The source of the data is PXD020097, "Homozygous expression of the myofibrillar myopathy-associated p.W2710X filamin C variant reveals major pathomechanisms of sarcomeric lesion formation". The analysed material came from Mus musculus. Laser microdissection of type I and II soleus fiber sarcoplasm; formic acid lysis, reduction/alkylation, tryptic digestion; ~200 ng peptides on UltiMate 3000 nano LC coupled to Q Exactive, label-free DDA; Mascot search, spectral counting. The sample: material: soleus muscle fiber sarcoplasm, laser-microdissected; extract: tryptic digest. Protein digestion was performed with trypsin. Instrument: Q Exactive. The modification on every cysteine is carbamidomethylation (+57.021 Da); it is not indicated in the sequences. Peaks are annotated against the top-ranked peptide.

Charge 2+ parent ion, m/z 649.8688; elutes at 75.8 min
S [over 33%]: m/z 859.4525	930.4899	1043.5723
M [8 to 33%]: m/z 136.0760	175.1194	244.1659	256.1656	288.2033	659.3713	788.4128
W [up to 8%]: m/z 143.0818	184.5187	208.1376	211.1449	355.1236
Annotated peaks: 143.0818 (b2+), 175.1194 (y1+), 256.1656 (b3+), 288.2033 (y2+), 659.3713 (y5+), 788.4128 (y6+), 859.4525 (y7+), 930.4899 (y8+), 1043.5723 (y9+)
Potential peptides: {"AALLAAELEELR": "very strong"}
Modified residues: none; Elemental formula: C57H99N15O19; Calculated mass: 1297.7242 Da; Error: -0.9 ppm; Intensity explained: 87%; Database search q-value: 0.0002; Protein match: Myosin-7B (Myh7b, A2AQP0); Neutral mass: 1297.723 Da; Residues whose order the peaks leave open: L8-E10